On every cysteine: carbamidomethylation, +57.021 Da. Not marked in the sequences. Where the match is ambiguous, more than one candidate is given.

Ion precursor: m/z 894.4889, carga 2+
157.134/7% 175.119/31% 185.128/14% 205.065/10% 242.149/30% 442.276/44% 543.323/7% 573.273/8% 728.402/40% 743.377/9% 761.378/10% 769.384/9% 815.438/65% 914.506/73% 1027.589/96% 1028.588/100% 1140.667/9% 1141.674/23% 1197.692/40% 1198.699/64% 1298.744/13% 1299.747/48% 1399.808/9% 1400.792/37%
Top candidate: ALGM(+15.99)TTGIIVSGQTPAVR
Probability: 99%
Chemical formula: C76H134N22O25S; Theoretical neutral mass: 1786.9611 Da; Mass error: +1.2 ppm; Explained intensity: 76%; Backbone bonds with an ion: 12 of 17; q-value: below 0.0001; Source protein: Protein translocase subunit SecA (secA, A0AAJ5V9M0); Position in protein: 148-165; Observed mass: 1786.963 Da
Ions assigned: 157.13 -> a(2); 175.12 -> y(1); 185.13 -> b(2); 205.07 -> GM(+15.99) internal; 242.15 -> b(3); 442.28 -> y(4); 543.32 -> y(5); 573.27 -> b(6)-H2O; 728.40 -> y(7); 743.38 -> b(8)-H2O; 761.38 -> b(8); 815.44 -> y(8); 914.51 -> y(9); 1027.59 -> y(10); 1028.59 -> y(10) isotope; 1140.67 -> y(11); 1197.69 -> y(12); 1298.74 -> y(13)

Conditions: The sample derives from Microbacterium sp. The peptides come from proteins digested with trypsin. The measurements were made on Q Exactive HF.